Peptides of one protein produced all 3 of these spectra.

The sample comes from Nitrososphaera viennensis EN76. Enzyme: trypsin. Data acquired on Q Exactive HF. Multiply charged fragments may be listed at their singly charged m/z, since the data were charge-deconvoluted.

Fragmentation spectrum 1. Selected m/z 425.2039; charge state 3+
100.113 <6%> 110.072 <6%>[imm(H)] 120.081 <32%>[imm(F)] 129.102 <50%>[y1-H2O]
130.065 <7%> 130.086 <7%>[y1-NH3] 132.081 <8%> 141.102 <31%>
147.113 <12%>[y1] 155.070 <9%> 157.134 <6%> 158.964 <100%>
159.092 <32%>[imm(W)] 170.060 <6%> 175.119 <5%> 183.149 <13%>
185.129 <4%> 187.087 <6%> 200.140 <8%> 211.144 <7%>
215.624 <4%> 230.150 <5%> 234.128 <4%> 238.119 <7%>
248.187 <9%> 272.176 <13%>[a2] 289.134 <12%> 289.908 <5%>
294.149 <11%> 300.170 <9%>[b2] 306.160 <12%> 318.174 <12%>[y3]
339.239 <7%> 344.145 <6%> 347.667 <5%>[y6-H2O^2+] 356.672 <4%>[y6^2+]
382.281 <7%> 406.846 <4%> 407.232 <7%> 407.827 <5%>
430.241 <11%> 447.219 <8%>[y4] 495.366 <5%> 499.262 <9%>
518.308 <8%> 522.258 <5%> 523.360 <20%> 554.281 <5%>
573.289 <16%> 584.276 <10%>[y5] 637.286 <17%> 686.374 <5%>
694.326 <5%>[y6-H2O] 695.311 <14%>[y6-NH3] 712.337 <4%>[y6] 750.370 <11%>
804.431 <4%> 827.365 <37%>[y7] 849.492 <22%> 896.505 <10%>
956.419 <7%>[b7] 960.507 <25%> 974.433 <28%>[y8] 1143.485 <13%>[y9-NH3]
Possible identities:
* IWFN[+0.9840]QHEGNK, 99%

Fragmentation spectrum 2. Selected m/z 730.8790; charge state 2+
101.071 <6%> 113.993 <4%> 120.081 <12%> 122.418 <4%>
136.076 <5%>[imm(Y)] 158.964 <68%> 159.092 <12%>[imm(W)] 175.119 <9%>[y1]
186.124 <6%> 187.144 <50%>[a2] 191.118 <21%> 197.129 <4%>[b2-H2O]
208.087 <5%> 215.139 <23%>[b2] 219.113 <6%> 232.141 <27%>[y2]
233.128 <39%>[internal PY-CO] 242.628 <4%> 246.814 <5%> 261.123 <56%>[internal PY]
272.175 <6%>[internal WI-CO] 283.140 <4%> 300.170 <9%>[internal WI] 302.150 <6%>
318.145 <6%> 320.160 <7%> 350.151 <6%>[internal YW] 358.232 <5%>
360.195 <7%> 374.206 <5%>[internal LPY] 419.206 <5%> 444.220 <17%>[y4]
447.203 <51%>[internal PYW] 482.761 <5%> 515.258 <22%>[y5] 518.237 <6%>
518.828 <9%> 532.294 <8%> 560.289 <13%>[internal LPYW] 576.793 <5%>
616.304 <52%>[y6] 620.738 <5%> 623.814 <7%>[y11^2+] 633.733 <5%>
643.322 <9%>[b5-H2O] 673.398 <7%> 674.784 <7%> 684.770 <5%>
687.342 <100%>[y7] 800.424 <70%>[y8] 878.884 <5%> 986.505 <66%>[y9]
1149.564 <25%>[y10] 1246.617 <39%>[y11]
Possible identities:
* TLPYWIATAPDGR, 99%

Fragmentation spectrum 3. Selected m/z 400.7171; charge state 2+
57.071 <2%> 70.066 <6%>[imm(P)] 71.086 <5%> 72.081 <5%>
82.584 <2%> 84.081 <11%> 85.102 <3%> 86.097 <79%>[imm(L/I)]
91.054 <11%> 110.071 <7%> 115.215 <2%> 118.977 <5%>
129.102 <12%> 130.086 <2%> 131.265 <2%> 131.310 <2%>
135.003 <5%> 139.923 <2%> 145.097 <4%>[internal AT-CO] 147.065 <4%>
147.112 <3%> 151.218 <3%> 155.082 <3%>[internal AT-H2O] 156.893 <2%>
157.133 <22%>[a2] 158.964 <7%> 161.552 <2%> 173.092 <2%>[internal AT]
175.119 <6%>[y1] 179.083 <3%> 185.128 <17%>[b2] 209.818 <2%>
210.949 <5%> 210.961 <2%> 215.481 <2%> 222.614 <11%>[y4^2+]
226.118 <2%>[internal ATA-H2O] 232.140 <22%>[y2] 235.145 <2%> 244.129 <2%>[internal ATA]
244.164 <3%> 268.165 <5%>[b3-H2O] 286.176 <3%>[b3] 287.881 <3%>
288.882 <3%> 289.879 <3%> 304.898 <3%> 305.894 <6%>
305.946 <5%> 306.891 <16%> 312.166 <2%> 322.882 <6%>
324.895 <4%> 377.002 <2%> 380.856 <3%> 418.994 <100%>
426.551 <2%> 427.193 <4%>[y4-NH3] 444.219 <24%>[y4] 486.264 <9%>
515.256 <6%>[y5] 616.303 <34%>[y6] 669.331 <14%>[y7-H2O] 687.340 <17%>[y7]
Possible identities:
* IATAPDGR, 99%

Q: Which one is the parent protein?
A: Putative streptogramin lyase (NVIE_003330, A0A060HCR5).

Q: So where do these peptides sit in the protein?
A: TLPYWIATAPDGR (349-361), IATAPDGR (354-361), IWFNQHEGNK (362-371).

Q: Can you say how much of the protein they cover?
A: 23 out of 543 residues (4%).